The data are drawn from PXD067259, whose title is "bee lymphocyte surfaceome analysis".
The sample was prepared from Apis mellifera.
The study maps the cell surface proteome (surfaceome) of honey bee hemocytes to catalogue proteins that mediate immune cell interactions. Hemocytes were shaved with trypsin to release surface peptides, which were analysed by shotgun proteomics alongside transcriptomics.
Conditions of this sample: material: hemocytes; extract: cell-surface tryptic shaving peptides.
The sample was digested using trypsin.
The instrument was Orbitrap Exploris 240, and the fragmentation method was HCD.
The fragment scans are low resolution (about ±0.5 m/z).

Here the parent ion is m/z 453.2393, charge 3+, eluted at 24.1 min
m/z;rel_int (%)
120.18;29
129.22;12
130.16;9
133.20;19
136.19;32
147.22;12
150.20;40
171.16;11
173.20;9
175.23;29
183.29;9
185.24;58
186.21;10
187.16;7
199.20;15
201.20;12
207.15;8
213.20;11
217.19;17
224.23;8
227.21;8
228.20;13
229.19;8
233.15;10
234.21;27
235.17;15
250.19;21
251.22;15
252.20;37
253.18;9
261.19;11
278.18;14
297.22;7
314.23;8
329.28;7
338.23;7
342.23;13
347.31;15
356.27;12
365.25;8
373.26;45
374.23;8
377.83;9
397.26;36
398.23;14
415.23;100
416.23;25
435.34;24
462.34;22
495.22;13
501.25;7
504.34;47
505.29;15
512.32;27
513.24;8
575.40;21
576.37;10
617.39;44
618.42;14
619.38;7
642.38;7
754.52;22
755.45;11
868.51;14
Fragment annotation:
136.19  Y immonium
175.23  y1
185.24  a2
213.20  b2
252.20  y6 3+
356.27  y3-NH3
373.26  y3
374.23  y3 M+1
377.83  y6 2+
462.34  a4
504.34  y4
505.29  y4 M+1
617.39  y5
618.42  y5 M+1
754.52  y6
755.45  y6 M+1
868.51  y7
Proposed sequence: VLNYNHLMPTR
Estimated confidence: secure
Modified residues: none; Monoisotopic mass: 1356.6972 Da; Error: -0.9 ppm; Share of listed intensity explained: 37%; Bond coverage: 7 of 10; Protein match: 60S ribosomal protein L27 (412266, A0A7M7GAD5); Organism: Apis mellifera